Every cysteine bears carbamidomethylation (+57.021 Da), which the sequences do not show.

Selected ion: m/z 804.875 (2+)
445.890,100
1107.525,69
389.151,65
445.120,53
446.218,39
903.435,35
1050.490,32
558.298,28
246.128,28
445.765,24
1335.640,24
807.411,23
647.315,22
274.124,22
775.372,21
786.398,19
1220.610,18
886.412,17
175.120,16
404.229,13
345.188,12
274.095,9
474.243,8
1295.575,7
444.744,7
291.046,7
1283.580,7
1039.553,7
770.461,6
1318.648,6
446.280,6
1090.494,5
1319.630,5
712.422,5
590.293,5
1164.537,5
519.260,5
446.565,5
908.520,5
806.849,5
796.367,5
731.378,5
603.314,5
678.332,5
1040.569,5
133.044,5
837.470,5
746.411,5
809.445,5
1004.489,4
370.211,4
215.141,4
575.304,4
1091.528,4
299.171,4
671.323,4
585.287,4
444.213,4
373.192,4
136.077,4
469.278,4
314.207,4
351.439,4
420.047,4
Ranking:
#1 CLDLGFQQGADTQR: near certain
Modifications: only the fixed ones
Chemical formula: C66H105N21O24S
Calculated monoisotopic mass: 1607.7362 Da
Share of listed intensity explained: 41%
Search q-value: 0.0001
Protein: Complement factor I (CFI, P05156)
Residues: 154-167
Species: Homo sapiens
Neutral mass: 1607.735 Da
Peptide ends: one end was not made by the enzyme
Peaks accounted for: y10 = 1107.525, b3 = 389.151, y8 = 903.435, a2 = 246.128, y12 = 1335.640, y6 = 647.315, b2 = 274.124, y7 = 775.372, y11 = 1220.610, y8-NH3 = 886.412, y1 = 175.120, y3 = 404.229, b10 = 1090.494, y5 = 590.293, y4 = 519.260, p-NH3++ = 796.367, a1 = 133.044

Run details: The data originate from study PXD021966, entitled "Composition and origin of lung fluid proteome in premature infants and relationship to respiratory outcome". The material is from Homo sapiens. Global proteomics of tracheal aspirate and plasma from intubated extremely premature infants with lung injury, to find the composition and origin of lung fluid proteins and candidate biomarkers of later respiratory outcome. This deposit contains tracheal aspirate and plasma runs from different infants. Sample details: material: tracheal aspirate; clinical group: intubated premature infant with lung injury. Proteolysis was carried out with trypsin. Setup: Q Exactive, HCD.